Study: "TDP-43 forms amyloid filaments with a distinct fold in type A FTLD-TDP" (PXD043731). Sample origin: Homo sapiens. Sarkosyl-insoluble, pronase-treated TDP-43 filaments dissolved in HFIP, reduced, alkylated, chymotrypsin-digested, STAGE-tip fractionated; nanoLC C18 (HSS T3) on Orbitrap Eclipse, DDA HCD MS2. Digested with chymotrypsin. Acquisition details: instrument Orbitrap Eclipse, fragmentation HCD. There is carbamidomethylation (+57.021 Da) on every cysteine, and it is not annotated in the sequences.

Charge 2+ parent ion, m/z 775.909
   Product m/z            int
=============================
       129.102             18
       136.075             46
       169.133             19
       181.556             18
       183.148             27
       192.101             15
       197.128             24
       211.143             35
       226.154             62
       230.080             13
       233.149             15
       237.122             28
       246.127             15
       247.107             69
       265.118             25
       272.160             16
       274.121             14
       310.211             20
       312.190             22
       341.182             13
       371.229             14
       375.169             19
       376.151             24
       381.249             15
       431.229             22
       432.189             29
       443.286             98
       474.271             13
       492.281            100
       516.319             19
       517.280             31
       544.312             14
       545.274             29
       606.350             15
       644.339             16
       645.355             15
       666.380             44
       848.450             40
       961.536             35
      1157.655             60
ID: YTEPVIAGLDPKTF [high, 90%]
Modified residues: none; Chemical formula: C73H111N15O22; Bonds covered: 5 of 13; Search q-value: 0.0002; Protein: Proteasome subunit beta type-3 (PSMB3, P49720); Residues: 104-117; Precursor neutral mass: 1549.803 Da; Order not fixed by the main ion series: Y1-T2, P4-V5, A7-D10, P11-F14
Fragment assignments: 136.075 (imm Y), 237.122 (a2), 247.107 (b2-H2O), 265.118 (b2), 310.211 (int(PVI)), 341.182 (int(DPK)), 376.151 (b3-H2O), 381.249 (int(PVIA)), 474.271 (y4-H2O), 492.281 (y4), 848.450 (y8), 961.536 (y9), 1157.655 (y11)